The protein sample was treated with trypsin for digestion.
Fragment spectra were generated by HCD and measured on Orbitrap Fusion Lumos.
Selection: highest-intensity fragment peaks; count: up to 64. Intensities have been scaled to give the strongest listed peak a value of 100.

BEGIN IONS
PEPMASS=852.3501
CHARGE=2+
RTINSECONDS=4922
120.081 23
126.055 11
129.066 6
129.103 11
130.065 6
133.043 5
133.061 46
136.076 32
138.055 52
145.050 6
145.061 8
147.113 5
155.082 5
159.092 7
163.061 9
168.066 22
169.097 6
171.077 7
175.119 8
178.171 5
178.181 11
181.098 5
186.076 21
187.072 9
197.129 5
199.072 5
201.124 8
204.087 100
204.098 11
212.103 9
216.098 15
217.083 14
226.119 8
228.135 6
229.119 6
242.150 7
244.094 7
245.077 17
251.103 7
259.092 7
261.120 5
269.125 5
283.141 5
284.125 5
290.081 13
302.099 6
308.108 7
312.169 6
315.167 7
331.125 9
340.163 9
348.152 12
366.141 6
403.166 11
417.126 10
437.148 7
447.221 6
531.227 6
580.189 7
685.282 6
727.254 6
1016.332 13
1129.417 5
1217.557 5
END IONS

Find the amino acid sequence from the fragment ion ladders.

The precursor's neutral mass is 1702.686 Da, given m/z 852.3501 and charge 2+.

From the C-terminus, the y series, with water plus one proton (19.018) as its origin:
y1 133.061: +114.043 = N
y2 204.098: +71.037 = A
y3 261.120: +57.022 = G
y4 348.152: +87.032 = S
y5 447.221: +99.069 = V
Delta mass, final y ion to intact peptide (MH+): 1256.47 = a stretch of undetermined residues

We read the b series from the N-terminus, starting from a proton (1.007):
b2 245.077: +244.070 = possibly D + E, or M(+15.99) + P (order not shown)
b3 302.099: +57.022 = G
b4 417.126: +115.027 = D
b5 580.189: +163.063 = Y
b6 727.254: +147.065 = F
b8 1016.332: +289.078 = possibly C(+57.02) + E (order not shown)
b9 1129.417: +113.085 = L/I

b 1129.417 plus y 447.221 differs from the neutral mass plus two protons by 128.06 = Q

Combined: [244.070 Da]GDYF[289.078 Da]LQVSGAN. These steps give only the mass of each gap. L = Leu or Ile.

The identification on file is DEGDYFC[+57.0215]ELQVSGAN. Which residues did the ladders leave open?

244.070 = DE (calculated 244.070)
289.078 = C[+57.0215]E (calculated 289.073)
Total: 1702.678 Da calculated, 1702.686 Da from the precursor.

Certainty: confident
Assignments:
- 133.061: y1+
- 204.098: y2+
- 261.120: y3+
- 348.152: y4+
- 447.221: y5+
- 245.077: b2+
- 302.099: b3+
- 417.126: b4+
- 580.189: b5+
- 727.254: b6+
- 1016.332: b8+
- 1129.417: b9+
- 187.072: y2-NH3+
- 244.094: y3-NH3+
- 331.125: y4-NH3+
- 217.083: a2+
- 216.098: SGA internal
- 315.167: QVS internal
- 403.166: C[+57.0215]EL internal
- 437.148: FC[+57.0215]E internal
- 531.227: C[+57.0215]ELQ internal
- 120.081: immonium F
- 133.043: immonium C(cam)
- 136.076: immonium Y